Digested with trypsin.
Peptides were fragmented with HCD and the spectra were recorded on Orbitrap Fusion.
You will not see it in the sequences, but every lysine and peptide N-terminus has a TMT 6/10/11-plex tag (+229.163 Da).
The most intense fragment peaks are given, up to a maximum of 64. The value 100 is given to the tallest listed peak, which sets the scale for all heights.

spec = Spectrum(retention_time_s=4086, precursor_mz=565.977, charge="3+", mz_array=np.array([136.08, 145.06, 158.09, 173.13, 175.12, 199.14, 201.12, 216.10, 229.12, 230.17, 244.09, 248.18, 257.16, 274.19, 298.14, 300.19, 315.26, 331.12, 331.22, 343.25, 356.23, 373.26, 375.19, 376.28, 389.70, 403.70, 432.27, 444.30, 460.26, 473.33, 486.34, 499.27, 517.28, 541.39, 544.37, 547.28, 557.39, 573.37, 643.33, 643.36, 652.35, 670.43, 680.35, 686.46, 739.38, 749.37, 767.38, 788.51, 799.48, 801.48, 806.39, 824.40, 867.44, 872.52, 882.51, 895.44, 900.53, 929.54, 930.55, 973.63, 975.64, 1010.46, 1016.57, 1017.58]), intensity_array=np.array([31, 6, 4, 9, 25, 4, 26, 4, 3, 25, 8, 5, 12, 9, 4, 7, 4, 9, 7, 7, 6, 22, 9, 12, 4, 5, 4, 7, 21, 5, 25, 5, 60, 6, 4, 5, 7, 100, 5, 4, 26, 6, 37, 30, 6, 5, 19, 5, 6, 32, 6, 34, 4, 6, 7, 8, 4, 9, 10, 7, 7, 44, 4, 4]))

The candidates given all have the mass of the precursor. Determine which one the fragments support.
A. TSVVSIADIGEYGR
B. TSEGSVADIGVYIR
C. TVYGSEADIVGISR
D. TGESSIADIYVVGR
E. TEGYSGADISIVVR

Pick E, TEGYSGADISIVVR. Per candidate, the matched b and y ions number 2 for A, 2 for B, 2 for C, 3 for D and 18 for E.

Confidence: 0.99
Annotation: 573.37 is y5 | 517.28 is b3 | 1010.46 is b8 | 680.35 is b4 | 824.40 is b6 | 801.48 is y7 | 136.08 is immonium Y | 686.46 is y6 | 652.35 is a4 | 201.12 is internal IS | 230.17 is cleaved tag | 486.34 is y4 | 175.12 is y1 | 373.26 is y3 | 460.26 is b2 | 767.38 is b5 | 257.16 is y2-NH3 | 930.55 is y9 M+1 | 173.13 is internal IS-CO | 929.54 is y9 | 274.19 is y2 | 331.12 is internal SGAD | 895.44 is b7 | 244.09 is internal GAD | 331.22 is b1 | 300.19 is internal SIV | 356.23 is y3-NH3 | 872.52 is y8 | 739.38 is a5 | 806.39 is b6-H2O | 145.06 is internal SG | 749.37 is b5-H2O | 499.27 is b3-H2O | 1017.58 is y10 M+1 | 867.44 is a7 | 216.10 is internal SGA | 158.09 is y1-NH3 | 1016.57 is y10 | 199.14 is internal VV | 432.27 is a2 | 229.12 is internal DI